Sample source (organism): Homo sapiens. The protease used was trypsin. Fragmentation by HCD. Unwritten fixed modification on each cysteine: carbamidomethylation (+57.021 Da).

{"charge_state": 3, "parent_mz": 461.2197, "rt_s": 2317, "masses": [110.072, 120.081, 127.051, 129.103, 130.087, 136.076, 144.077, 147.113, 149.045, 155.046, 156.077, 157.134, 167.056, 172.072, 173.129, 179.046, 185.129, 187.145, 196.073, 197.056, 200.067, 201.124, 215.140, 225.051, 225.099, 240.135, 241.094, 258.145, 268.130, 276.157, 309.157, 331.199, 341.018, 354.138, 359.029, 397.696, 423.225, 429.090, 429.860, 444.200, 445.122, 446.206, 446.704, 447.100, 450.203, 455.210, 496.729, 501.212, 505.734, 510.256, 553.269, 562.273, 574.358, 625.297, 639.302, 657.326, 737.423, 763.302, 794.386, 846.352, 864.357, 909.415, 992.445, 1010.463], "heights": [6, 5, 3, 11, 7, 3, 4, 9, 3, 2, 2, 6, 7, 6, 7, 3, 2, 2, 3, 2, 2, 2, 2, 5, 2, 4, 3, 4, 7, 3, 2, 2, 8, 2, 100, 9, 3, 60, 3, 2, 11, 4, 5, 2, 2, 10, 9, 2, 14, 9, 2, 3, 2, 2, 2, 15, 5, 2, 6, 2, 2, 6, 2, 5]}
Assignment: NGSLTN(+0.98)HFSFEK
Confidence in the match: 0.99
Could also be: none found
Molecular formula: C61H88N16O21
Calculated mass: 1380.6310 Da
Matched intensity: 37%
Species: Homo sapiens
Precursor neutral mass: 1380.637 Da
Ions assigned: 110.072 [imm. H], 120.081 [imm. F], 129.103 [y1-H2O+], 130.087 [y1-NH3+], 144.077 [a2+], 147.113 [y1+], 155.046 [b2-NH3+], 172.072 [b2+], 241.094 [b3-H2O+], 258.145 [y2-H2O+], 276.157 [y2+], 397.696 [y6++], 423.225 [y3+], 446.206 [y7-H2O++], 446.704 [y7-H2O++ 13C], 455.210 [y7++], 496.729 [y8-H2O++], 501.212 [internal TN(+0.98)HF], 505.734 [y8++], 510.256 [y4+], 553.269 [y9-H2O++], 562.273 [y9++], 625.297 [y11-H2O++], 657.326 [y5+], 794.386 [y6+], 909.415 [y7+], 992.445 [y8-H2O+], 1010.463 [y8+]